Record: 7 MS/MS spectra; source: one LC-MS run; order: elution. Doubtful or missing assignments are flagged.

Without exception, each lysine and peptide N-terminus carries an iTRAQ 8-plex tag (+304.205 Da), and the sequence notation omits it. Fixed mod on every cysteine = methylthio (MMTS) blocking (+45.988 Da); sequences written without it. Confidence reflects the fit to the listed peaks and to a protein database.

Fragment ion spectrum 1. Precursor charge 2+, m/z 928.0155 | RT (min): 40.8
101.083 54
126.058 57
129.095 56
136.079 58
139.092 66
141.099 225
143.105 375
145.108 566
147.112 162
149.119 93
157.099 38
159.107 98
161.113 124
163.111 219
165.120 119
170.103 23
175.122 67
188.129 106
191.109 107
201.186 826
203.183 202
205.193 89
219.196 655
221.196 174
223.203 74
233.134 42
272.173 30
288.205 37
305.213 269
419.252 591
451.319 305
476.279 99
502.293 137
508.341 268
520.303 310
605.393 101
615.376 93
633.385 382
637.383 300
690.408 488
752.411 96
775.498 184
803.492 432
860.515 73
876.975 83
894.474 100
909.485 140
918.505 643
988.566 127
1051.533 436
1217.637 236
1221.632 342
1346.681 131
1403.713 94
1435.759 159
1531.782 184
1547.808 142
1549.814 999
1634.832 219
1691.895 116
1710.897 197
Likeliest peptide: NTLGIGQNDEGK isolated at M+1
Confidence: firm, 99%
Other contenders: -
Theoretical neutral mass: 1853.0104 Da
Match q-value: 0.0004
Peak assignments: [(305.213, "intact tag"), (419.252, "b(1)"), (451.319, "y(1)"), (502.293, "b(2)-H2O"), (508.341, "y(2)"), (520.303, "b(2)"), (605.393, "a(3)"), (615.376, "b(3)-H2O"), (633.385, "b(3)"), (637.383, "y(3)"), (690.408, "b(4)"), (752.411, "y(4)"), (775.498, "a(5)"), (803.492, "b(5)"), (860.515, "b(6)"), (918.505, "precursor-H2O^2"), (988.566, "b(7)"), (1051.533, "y(7)"), (1217.637, "b(9)"), (1221.632, "y(9)"), (1346.681, "b(10)"), (1403.713, "b(11)"), (1435.759, "y(11)")]

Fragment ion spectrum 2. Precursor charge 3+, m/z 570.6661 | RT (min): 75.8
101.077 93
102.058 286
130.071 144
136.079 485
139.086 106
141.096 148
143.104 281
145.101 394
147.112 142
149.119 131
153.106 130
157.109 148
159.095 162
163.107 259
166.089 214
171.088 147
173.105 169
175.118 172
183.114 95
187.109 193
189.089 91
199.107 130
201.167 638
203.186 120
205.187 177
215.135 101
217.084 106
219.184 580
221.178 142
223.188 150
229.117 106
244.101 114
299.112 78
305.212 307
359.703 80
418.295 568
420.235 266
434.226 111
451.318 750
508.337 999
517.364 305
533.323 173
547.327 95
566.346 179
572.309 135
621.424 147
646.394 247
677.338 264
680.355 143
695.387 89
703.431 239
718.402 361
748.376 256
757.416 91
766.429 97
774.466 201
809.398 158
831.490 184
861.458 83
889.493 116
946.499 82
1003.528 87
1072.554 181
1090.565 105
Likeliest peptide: LN[Deamidated]NAILAEDK
Confidence: good, 95%
Other contenders: -
Theoretical neutral mass: 1708.9821 Da
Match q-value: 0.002
Peak assignments: [(305.212, "intact tag"), (418.295, "b(1)"), (451.318, "y(1)"), (533.323, "b(2)"), (566.346, "y(2)"), (695.387, "y(3)"), (718.402, "b(4)"), (766.429, "y(4)"), (831.490, "b(5)")]

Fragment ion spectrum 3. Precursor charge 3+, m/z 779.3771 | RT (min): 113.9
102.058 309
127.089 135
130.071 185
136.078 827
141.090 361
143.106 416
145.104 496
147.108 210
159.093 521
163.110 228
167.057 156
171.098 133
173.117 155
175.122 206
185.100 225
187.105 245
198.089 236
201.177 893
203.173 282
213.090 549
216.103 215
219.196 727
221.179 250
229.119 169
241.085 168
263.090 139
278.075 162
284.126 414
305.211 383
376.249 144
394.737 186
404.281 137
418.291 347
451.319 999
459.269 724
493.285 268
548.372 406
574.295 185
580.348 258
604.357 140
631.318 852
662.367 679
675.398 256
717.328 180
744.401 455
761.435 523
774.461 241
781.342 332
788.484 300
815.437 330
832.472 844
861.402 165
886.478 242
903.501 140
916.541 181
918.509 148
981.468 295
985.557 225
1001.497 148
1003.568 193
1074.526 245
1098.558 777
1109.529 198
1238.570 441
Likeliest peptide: LEDVACQEPDAALGN[Deamidated]GGLGR
Confidence: firm, 98%
Other contenders: -
Theoretical neutral mass: 2335.1091 Da
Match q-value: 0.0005
Peak assignments: [(173.117, "y(3)^2"), (175.122, "y(1)"), (284.126, "internal PDA"), (305.211, "intact tag"), (418.291, "b(1)"), (459.269, "y(5)"), (574.295, "y(6)"), (631.318, "y(7)"), (662.367, "b(3)"), (744.401, "y(8)"), (761.435, "b(4)"), (815.437, "y(9)"), (832.472, "b(5)"), (886.478, "y(10)"), (981.468, "b(6)"), (1001.497, "y(11)"), (1098.558, "y(12)"), (1109.529, "b(7)"), (1238.570, "b(8)")]

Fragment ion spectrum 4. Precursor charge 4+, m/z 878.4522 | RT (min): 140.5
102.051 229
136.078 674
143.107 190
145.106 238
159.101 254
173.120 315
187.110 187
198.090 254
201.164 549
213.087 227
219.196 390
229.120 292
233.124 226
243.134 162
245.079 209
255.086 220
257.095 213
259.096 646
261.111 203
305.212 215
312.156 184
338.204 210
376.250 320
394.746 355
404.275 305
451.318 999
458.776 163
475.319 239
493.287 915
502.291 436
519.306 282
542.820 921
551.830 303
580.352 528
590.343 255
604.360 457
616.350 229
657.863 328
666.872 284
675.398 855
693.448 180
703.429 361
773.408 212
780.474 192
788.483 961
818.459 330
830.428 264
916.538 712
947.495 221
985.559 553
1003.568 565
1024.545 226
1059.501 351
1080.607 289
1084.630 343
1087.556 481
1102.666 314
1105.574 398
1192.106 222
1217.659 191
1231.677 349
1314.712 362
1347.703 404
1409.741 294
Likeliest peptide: VDAIDEASLEYN[Deamidated]YSIIGGTGLDESLEK
Confidence: tentative, 45%
Other contenders: VDAIDEASLEYNYSIIGGTGLDESLEK isolated at M+1, tentative, 45%
The extra dalton could be deamidation or an isotope peak.
Peak assignments (first sequence): [(136.078, "imm Y"), (305.212, "intact tag"), (404.275, "b(1)"), (451.318, "y(1)"), (519.306, "b(2)"), (580.352, "y(2)"), (590.343, "b(3)"), (693.448, "y(3)"), (703.429, "b(4)"), (780.474, "y(4)"), (818.459, "b(5)"), (947.495, "b(6)"), (1024.545, "y(6)"), (1087.556, "b(8)-H2O"), (1105.574, "b(8)"), (1347.703, "b(10)"), (1409.741, "y(11)")]

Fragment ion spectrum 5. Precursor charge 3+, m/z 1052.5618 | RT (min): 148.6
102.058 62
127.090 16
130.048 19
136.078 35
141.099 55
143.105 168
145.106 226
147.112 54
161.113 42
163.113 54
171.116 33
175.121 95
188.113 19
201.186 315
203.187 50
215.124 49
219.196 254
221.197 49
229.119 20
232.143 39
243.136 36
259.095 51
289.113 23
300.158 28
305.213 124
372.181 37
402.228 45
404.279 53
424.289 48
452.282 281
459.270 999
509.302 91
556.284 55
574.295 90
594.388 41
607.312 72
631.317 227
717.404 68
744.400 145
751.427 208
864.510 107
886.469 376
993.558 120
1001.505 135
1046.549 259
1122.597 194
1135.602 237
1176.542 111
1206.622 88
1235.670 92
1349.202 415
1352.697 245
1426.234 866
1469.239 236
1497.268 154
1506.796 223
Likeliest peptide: FGLQ[Deamidated]LEEITEQEKDAALGN[Deamidated]GGLGR
Confidence: good, 95%
Other contenders: -
Theoretical neutral mass: 3154.6607 Da
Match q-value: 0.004
Peak assignments: [(175.121, "y(1)"), (232.143, "y(2)"), (243.136, "internal LQ[Deamidated]"), (259.095, "internal EE"), (300.158, "internal GLQ[Deamidated]"), (305.213, "intact tag"), (424.289, "a(1)"), (452.282, "b(1)"), (459.270, "y(5)"), (509.302, "b(2)"), (574.295, "y(6)"), (594.388, "a(3)"), (631.317, "y(7)"), (717.404, "y(12)^2"), (744.400, "y(8)"), (751.427, "b(4)"), (864.510, "b(5)"), (886.469, "y(10)"), (993.558, "b(6)"), (1001.505, "y(11)"), (1046.549, "precursor-H2O^3"), (1122.597, "b(7)"), (1135.602, "b(14)^2"), (1206.622, "b(16)^2"), (1235.670, "b(8)"), (1349.202, "b(19)^2"), (1352.697, "y(23)^2")]

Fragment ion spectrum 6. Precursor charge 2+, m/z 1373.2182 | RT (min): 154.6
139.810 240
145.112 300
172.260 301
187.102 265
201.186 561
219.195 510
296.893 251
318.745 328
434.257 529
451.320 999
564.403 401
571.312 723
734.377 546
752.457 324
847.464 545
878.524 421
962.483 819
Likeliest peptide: EHYLN[Deamidated]TEEFIDAVANELK isolated at M+1
Confidence: good, 85%
Other contenders: EHYLNTEEFIDAVANELK isolated at M+2, speculative, 5%
The extra dalton could be deamidation or an isotope peak.
Theoretical neutral mass: 2743.4166 Da
Peak assignments (first sequence): [(434.257, "b(1)"), (451.320, "y(1)"), (564.403, "y(2)"), (571.312, "b(2)"), (734.377, "b(3)"), (847.464, "b(4)"), (878.524, "y(5)"), (962.483, "b(5)")]

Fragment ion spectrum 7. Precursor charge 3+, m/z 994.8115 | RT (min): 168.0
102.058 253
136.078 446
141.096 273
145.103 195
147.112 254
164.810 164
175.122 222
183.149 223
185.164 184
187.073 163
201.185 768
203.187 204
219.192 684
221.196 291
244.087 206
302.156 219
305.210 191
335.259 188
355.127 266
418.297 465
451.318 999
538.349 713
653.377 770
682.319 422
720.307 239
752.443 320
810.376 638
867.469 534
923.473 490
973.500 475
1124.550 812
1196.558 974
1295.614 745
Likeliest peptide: LCDQISDAVLDACLEQDTDSK
Confidence: good, 90%
Other contenders: -
Theoretical neutral mass: 2981.3952 Da
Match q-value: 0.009
Peak assignments: [(187.073, "internal DA"), (305.210, "intact tag"), (418.297, "b(1)"), (451.318, "y(1)"), (538.349, "y(2)"), (653.377, "y(3)"), (682.319, "b(3)"), (810.376, "b(4)"), (1196.558, "b(8)"), (1295.614, "b(9)")]

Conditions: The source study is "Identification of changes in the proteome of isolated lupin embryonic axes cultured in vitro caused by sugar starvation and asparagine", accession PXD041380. Organisms in this study: Lupinus albus and Lupinus mutabilis. The sample: material: embryonic axes; time: 96 h in vitro culture; medium: Heller medium. Proteolysis: trypsin. The spectra were recorded on Q Exactive.